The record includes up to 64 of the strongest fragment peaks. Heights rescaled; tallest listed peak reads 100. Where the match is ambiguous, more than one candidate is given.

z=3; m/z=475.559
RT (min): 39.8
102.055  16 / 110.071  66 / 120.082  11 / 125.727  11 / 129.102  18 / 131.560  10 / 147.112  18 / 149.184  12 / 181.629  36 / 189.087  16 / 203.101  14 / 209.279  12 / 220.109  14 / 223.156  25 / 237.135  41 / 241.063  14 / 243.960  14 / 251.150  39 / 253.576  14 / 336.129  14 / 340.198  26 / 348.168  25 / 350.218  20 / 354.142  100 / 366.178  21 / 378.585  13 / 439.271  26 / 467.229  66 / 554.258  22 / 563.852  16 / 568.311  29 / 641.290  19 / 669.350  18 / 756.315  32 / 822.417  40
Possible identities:
  SEHISSDTEVHLA [99%]
Modified residues: none
Chemical formula: C59H93N17O24
Calculated mass: 1423.6579 Da
Bond coverage: 8 of 12
Precursor neutral mass: 1423.655 Da
Peak annotations: [(102.055, "Imm-E"), (110.071, "Imm-H"), (189.087, "a2"), (223.156, "int. HI-CO"), (237.135, "int. VH"), (251.150, "int. HI"), (336.129, "b3-H2O"), (340.198, "y3"), (348.168, "int. EVH-H2O"), (350.218, "int. VHL"), (354.142, "b3"), (366.178, "int. EVH"), (439.271, "y4"), (467.229, "b4"), (554.258, "b5"), (568.311, "y5"), (641.290, "b6"), (669.350, "y6"), (756.315, "b7")]

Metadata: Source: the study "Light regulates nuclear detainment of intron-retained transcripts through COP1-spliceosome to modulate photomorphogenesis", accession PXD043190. Material from Arabidopsis thaliana was analysed. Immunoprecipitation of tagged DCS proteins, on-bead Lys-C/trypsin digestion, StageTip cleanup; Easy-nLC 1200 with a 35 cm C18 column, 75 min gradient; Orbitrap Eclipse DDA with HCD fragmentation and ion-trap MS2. Sample conditions: genotype: DCS1 overexpression (YFP tag); treatment: immunoprecipitation bait DCS1 (YFP tag). Digestion of the proteins employed trypsin. Fragmentation technique: HCD.